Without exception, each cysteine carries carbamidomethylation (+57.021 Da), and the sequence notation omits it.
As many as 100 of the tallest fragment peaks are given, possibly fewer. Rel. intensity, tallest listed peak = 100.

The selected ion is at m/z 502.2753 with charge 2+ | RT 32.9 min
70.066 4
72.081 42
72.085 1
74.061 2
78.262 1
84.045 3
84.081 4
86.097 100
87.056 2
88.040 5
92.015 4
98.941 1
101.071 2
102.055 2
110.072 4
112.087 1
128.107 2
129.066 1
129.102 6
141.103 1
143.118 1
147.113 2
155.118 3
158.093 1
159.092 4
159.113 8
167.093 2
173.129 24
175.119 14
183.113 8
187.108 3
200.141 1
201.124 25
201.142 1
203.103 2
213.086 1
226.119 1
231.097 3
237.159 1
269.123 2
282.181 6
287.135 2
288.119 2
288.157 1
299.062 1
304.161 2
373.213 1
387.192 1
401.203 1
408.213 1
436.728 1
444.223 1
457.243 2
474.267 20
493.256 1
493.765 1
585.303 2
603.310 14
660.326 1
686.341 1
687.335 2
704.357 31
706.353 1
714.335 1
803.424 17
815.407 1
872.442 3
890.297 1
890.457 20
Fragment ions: 175.12: y1 +R, 304.16: y2 +E, 474.27: y4 +GI, 603.31: y5 +E, 704.36: y6 +T, 803.42: y7 +V, 890.46: y8 +S, 201.12: b2 +IS, 158.09: y1-17, 287.14: y2-17, 457.24: y4-17, 585.30: y5-18, 686.34: y6-18, 687.34: y6-17, 872.44: y8-18, 436.73: y8-18(2+), 183.11: b2-18, 282.18: b3-18, 173.13: a2, 493.77: parent-17(2+), 159.11: internal-SV-28, 187.11: internal-SV, 203.10: internal-TE-28, 213.09: internal-TE-18, 231.10: internal-TE, 288.12: internal-TEG, 288.16: internal-SVT, 401.20: internal-TEGI, 72.08: immonium V, 74.06: immonium T, 84.05: immonium E-18, 86.10: immonium L/I, 102.06: immonium E, 112.09: immonium R-17
Leading candidate: ISVTEGIER - very strong
Molecular formula: C42H74N12O16
Matched intensity: 84%
Bonds covered: 7 of 8

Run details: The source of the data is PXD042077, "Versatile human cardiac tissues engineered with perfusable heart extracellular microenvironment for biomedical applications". The sample comes from Sus scrofa domesticus. The sample: material: decellularized heart extracellular matrix hydrogel. Digest: trypsin. Fragmentation by HCD; spectra measured on Q Exactive HF.